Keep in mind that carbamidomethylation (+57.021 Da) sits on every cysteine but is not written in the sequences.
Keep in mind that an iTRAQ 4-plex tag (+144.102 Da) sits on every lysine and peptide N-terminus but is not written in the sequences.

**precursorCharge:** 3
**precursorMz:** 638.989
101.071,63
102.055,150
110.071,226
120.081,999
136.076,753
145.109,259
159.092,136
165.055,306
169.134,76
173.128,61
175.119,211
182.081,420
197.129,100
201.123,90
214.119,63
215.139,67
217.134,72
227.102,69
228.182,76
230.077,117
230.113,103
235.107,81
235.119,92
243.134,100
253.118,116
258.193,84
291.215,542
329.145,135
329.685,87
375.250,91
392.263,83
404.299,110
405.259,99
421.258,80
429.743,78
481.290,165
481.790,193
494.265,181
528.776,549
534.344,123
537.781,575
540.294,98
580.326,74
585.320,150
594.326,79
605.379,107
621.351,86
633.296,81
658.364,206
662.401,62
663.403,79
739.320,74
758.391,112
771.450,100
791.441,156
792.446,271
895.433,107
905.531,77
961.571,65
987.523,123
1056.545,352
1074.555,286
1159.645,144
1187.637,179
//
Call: RLEDLSESIVNDFAY
Probability correct: 99%
Monoisotopic mass: 1913.9493 Da
Bond coverage: 9 of 14
Order not shown by the fragments: R1-D4, V10-D12
Annotation:
* 120.081 = immonium F
* 136.076 = immonium Y
* 537.781 = b8++
* 528.776 = b8-H2O++
* 182.081 = y1
* 1056.545 = b8-H2O
* 1074.555 = b8
* 145.109 = whole tag
* 658.364 = b4
* 494.265 = b7++
* 1187.637 = b9
* 102.055 = immonium E
* 585.320 = b9-H2O++
* 1159.645 = a9
* 329.145 = int. VND
* 987.523 = b7
* 230.077 = int. ND
* 253.118 = y2
* 758.391 = b12++
* 771.450 = b5
* 243.134 = int. LE
* 201.123 = int. LS
* 329.685 = b4++
* 235.107 = y2-H2O
* 594.326 = b9++
* 429.743 = b6++
* 215.139 = int. LE-CO
* 214.119 = int. VN
* 173.128 = int. LS-CO

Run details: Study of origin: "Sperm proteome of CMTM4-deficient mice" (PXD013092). The specimen is from Mus musculus. Recorded for this sample: material: sperm; itraq mix: Cmtm4 knockout and wild type. Proteolysis: trypsin. Instrument | Q Exactive.